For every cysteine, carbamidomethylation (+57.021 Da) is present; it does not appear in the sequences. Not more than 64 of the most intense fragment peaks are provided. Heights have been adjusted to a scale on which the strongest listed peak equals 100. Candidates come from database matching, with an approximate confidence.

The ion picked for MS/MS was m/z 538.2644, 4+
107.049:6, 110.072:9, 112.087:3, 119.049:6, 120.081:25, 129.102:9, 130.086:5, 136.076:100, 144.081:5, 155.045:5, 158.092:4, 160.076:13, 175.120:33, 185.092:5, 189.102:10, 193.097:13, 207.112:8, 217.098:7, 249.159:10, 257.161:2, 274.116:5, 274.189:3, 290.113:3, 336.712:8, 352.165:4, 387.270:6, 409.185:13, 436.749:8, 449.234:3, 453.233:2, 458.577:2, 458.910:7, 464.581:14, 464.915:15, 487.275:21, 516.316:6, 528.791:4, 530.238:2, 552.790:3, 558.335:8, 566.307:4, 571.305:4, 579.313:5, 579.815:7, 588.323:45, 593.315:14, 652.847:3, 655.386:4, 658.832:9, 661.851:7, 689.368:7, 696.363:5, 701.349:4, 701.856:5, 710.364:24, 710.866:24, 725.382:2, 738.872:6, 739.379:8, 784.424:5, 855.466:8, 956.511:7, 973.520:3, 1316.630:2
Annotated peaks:
- y1, 175.120
- y5, 558.335
- y6, 689.368
- y10++, 552.790
- y12++, 658.832
- y1-NH3, 158.092
- a2, 249.159
- imm(H), 110.072
- imm(R-NH3), 112.087
- imm(F), 120.081
- imm(Y), 136.076
Call: LYDSAFHPDTGEKMNVIGR, probability 90%
Modifications: none
Molecular formula: C94H144N26O30S
Explained intensity: 34%
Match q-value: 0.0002
Source protein: Sideroflexin-2 (SFXN2, Q96NB2)
Residues: 73-91
Protein's organism: Homo sapiens
Observed mass: 2149.028 Da
Order taken from the database: L1-H7, P8-D9, T10-K13, N15-G18

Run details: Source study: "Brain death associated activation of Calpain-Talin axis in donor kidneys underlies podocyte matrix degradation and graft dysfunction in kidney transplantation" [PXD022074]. Sample organism: Homo sapiens. The sample: run type: fraction series; material: kidney cortex biopsy, pooled; fraction: gel slice 17. Protein digestion was performed with trypsin. MS/MS acquired on Q Exactive HF.